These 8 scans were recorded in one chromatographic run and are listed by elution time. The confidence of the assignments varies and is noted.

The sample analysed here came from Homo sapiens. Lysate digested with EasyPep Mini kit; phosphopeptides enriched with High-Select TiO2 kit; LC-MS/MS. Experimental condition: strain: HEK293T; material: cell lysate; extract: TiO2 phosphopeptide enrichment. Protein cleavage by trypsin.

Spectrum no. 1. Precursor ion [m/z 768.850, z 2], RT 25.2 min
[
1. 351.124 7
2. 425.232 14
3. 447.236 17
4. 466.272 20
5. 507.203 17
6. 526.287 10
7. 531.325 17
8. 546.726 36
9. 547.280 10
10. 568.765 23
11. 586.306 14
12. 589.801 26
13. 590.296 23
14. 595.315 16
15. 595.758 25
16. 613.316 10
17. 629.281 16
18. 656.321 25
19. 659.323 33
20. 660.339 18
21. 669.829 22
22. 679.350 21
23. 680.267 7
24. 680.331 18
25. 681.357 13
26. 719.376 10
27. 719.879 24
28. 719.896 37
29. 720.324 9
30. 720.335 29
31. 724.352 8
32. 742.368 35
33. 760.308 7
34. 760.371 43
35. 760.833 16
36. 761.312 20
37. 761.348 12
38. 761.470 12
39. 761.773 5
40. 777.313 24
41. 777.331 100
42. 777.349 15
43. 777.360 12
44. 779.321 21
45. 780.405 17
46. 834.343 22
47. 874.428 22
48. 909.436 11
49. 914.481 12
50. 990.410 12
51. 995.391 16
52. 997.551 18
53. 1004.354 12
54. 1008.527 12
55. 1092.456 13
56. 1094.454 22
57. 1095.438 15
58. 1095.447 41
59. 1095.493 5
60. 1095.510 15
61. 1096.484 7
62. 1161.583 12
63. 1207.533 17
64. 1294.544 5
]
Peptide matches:
1. LESLSETPGPSS[+79.9663]PR [70%]
2. LESLSETPGPS[+79.9663]SPR [25%]
Same sequence; the site is what is uncertain.
Annotation (first sequence):
y6	680.267
y7	777.331
y10	1094.454
y11	1207.533
y12	1294.544
b6	659.323
b7	760.371
y7-H3PO4	679.350
y7-NH3	760.308
y8-H3PO4	780.405
y9-H3PO4	909.436
y9-NH3	990.410
y11-NH3(2+)	595.758
b4-H2O	425.232
b7-H2O	742.368

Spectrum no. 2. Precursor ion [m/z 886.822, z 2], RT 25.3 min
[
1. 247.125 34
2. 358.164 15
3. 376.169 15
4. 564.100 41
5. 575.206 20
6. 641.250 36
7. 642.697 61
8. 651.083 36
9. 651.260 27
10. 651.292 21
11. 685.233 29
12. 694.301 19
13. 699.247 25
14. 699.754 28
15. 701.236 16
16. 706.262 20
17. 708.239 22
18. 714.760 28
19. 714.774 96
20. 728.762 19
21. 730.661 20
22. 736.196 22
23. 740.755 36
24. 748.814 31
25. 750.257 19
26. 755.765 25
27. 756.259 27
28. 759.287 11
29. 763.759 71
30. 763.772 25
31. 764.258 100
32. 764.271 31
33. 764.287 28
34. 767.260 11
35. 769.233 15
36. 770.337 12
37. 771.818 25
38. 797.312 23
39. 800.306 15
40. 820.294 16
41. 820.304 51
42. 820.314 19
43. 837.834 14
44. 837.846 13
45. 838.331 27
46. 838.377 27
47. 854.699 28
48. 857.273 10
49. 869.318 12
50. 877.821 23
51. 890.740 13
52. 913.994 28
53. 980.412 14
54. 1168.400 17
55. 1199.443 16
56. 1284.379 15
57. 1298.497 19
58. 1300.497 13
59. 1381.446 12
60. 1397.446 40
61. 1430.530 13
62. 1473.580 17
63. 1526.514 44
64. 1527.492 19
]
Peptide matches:
1. NSATC[+57.0215]HS[+79.9663]EDSDLEID [65%]
2. NSAT[+79.9663]C[+57.0215]HSEDSDLEID [15%]
3. NS[+79.9663]ATC[+57.0215]HSEDSDLEID [10%]
Same sequence; the site is what is uncertain.
Annotation (first sequence):
y2	247.125
y3	376.169
b11	1284.379
b11(2+)	642.697
b12	1397.446
b12(2+)	699.247
b13	1526.514
b13(2+)	763.759
b14(2+)	820.304
y3-H2O	358.164
y11-H2O	1381.446
y11-H3PO4(2+)	651.260
y13-H3PO4	1473.580
b8-H3PO4	869.318
b13-H3PO4(2+)	714.774
prec-H3PO4(2+)	837.834
prec-H2O(2+)	877.821
b12(2+)+i	699.754
b13(2+)+i	764.258
prec-H3PO4(2+)+i	838.331

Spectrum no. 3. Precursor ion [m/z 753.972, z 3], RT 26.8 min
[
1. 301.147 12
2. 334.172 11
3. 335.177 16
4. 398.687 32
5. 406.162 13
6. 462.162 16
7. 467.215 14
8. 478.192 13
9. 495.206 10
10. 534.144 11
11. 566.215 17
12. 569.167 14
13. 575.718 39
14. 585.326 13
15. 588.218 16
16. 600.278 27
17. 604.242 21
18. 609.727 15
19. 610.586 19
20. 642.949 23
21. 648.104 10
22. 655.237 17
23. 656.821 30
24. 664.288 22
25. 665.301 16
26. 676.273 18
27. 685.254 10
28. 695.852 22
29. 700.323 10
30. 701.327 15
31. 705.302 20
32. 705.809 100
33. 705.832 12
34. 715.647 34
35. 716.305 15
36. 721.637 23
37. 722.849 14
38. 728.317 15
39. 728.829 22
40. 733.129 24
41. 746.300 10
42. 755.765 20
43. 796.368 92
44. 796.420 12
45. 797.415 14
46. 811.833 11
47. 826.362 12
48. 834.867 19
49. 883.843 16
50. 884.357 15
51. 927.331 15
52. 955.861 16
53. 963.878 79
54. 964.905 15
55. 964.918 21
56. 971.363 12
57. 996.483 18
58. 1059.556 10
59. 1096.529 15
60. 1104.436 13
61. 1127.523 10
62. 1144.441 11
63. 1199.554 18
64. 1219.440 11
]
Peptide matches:
1. FSVC[+57.0215]GSS[+79.9663]QESDSLPNSAHDR [45%]
2. FSVC[+57.0215]GSSQES[+79.9663]DSLPNSAHDR [30%]
3. FSVC[+57.0215]GS[+79.9663]SQESDSLPNSAHDR [15%]
Same sequence; the site is what is uncertain.
Annotation (first sequence):
y7	796.368
y7(2+)	398.687
y9	996.483
y12(2+)	664.288
y13(2+)	728.317
y14(2+)	811.833
y16(2+)	883.843
y17(2+)	963.878
b3	334.172
y16-H3PO4(2+)	834.867

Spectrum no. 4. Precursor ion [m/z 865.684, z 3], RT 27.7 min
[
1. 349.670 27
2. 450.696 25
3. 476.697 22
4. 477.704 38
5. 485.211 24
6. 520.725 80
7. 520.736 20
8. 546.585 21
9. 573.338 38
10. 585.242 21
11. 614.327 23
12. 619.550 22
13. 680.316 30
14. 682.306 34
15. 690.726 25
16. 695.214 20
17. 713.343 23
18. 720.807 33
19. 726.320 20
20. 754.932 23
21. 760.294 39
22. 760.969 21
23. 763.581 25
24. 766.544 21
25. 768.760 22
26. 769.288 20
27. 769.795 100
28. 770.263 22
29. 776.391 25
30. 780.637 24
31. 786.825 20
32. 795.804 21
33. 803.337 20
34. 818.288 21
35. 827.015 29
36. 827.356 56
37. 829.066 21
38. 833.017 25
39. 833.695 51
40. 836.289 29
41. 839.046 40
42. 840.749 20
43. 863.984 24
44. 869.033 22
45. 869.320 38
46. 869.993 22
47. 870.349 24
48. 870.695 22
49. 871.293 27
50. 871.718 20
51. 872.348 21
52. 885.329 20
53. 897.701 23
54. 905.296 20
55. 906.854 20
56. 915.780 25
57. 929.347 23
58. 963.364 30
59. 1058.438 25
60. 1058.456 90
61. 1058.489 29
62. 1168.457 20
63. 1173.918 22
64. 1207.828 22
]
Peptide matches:
1. HTGMASIDSSAPETTS[+79.9663]DSS[+79.9663]PTLSR [25%]
2. HTGMASIDSSAPETT[+79.9663]SDSS[+79.9663]PTLSR [20%]
3. HTGMASIDSSAPET[+79.9663]TSDSS[+79.9663]PTLSR [15%]
4. HTGMASIDSSAPETTS[+79.9663]DS[+79.9663]SPTLSR [5%]
Same sequence; the site is what is uncertain.
Annotation (first sequence):
y5	573.338
y7	827.356
y13(2+)	769.288
b6	585.242
b7(2+)	349.670
b9(2+)	450.696
b11	1058.456
y13-H2O(2+)	760.294
y14-H2O(2+)	795.804
b7-H2O	680.316
b10-H2O(2+)	485.211
b11-H2O(2+)	520.725
prec-H3PO4(3+)	833.017

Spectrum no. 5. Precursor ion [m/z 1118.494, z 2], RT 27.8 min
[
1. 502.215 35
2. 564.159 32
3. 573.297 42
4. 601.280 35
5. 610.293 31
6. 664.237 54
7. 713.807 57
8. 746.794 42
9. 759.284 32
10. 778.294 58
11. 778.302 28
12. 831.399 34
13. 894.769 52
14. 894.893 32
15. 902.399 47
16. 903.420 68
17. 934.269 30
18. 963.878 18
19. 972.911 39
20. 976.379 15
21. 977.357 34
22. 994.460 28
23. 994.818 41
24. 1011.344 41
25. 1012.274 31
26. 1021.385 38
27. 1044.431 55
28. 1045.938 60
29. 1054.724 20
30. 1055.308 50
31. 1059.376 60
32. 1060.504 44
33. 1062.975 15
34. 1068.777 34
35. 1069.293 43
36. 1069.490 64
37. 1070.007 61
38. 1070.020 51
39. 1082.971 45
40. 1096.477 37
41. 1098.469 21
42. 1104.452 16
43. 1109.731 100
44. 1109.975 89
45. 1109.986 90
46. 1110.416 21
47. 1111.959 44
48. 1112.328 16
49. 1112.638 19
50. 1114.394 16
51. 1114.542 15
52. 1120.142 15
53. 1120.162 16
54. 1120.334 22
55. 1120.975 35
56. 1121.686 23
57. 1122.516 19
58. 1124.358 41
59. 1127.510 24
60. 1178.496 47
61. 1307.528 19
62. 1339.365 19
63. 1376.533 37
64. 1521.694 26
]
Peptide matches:
1. LDSDAVNTIESQSVS[+79.9663]PDHNK [85%]
Annotation:
y5	610.293
y10	1178.496
y11	1307.528
y16(2+)	903.420
b5	502.215
b6	601.280
y6-H2O	759.284
y16-NH3(2+)	894.893
b11-H2O	1127.510
prec-H3PO4(2+)	1069.490
prec-NH3(2+)	1109.975

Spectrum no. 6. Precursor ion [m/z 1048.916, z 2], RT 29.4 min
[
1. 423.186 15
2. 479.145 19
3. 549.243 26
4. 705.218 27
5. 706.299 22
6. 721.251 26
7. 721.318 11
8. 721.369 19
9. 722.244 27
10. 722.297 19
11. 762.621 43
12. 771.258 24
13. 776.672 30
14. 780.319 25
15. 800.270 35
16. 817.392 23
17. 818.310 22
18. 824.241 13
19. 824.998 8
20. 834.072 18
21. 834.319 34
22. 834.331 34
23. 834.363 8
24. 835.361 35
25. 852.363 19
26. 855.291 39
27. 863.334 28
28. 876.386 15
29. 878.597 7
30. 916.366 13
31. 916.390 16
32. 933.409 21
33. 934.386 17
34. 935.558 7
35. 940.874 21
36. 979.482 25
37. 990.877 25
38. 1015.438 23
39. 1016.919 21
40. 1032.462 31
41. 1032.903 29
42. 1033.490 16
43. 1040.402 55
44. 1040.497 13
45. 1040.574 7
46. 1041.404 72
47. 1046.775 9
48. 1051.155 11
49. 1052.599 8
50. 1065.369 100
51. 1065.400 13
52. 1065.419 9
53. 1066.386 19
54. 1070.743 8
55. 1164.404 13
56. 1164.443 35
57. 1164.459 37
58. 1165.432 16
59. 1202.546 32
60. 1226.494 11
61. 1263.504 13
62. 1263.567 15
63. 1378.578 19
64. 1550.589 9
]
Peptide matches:
1. TDM[+15.9949]DNQIVVSDY[+79.9663]AQMDR [90%]
Annotation:
y4	549.243
y8	1065.369
y9	1164.443
y10	1263.504
y15(2+)	940.874
b4	479.145
b6	721.251
b7	834.331
b8	933.409
b9	1032.462
b8-NH3	916.366
b9-NH3	1015.438
prec-CH4SO(2+)	1016.919
prec-NH3(2+)	1040.402

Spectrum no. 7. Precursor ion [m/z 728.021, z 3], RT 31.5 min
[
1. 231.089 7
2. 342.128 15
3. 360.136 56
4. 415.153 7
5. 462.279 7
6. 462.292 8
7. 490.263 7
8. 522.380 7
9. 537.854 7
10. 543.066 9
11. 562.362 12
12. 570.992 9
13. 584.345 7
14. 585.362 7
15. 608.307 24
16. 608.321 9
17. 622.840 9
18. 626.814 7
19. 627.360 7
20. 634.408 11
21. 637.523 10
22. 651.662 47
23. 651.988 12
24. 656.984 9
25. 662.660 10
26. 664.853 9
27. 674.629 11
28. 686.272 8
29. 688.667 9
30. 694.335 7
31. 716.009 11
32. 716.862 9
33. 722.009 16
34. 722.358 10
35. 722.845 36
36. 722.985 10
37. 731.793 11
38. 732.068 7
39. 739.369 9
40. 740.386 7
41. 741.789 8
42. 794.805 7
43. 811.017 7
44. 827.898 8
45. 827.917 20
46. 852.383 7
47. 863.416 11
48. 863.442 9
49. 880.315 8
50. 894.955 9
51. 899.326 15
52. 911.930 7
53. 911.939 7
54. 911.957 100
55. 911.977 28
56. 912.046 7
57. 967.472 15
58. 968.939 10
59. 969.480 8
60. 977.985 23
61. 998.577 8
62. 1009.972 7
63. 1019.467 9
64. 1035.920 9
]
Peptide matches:
1. TEEPAPIPISHSATS[+79.9663]PPGSVK [70%]
2. TEEPAPIPISHSAT[+79.9663]SPPGSVK [20%]
Same sequence; the site is what is uncertain.
Annotation (first sequence):
y6	584.345
y8	852.383
y14(2+)	722.845
y16(2+)	827.917
y17(2+)	863.442
y18(2+)	911.957
y18(3+)	608.307
y20(3+)	694.335
b3	360.136
b19(2+)	968.939
y19-H2O(2+)	967.472
b3-H2O	342.128
b20-H3PO4(2+)	969.480
prec-H2O(3+)	722.009

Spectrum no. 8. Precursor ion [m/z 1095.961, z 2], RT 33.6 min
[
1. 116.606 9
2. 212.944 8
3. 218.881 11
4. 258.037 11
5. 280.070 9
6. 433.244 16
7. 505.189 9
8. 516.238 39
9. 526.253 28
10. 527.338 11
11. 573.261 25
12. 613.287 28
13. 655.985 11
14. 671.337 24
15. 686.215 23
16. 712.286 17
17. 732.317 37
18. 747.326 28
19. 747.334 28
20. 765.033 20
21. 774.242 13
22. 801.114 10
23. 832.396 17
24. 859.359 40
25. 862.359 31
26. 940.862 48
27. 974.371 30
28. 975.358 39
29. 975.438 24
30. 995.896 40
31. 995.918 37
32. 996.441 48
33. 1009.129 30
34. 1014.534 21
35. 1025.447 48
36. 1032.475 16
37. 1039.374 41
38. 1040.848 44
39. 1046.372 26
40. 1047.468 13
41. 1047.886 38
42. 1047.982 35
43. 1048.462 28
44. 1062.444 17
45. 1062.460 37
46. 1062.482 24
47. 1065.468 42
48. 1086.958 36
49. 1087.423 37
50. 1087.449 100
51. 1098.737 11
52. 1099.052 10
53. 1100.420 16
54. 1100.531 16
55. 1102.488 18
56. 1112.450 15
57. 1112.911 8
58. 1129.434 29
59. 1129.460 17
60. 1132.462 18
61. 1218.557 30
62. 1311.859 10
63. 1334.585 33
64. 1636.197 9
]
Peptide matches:
1. TVSQQS[+79.9663]FDGVSLDSSGPEDR [60%]
2. T[+79.9663]VSQQSFDGVSLDSSGPEDR [20%]
3. TVS[+79.9663]QQSFDGVSLDSSGPEDR [20%]
Same sequence; the site is what is uncertain.
Annotation (first sequence):
y4	516.238
y5	573.261
y7	747.326
y8	862.359
y9	975.438
y10	1062.460
y12	1218.557
y18(2+)	995.896
b10	1129.460
y14-NH3(2+)	732.317
y19-H3PO4(2+)	996.441
b5-H2O	526.253
b6-H3PO4	613.287
b10-NH3	1112.450
prec-H2O(2+)	1086.958
prec-NH3(2+)	1087.449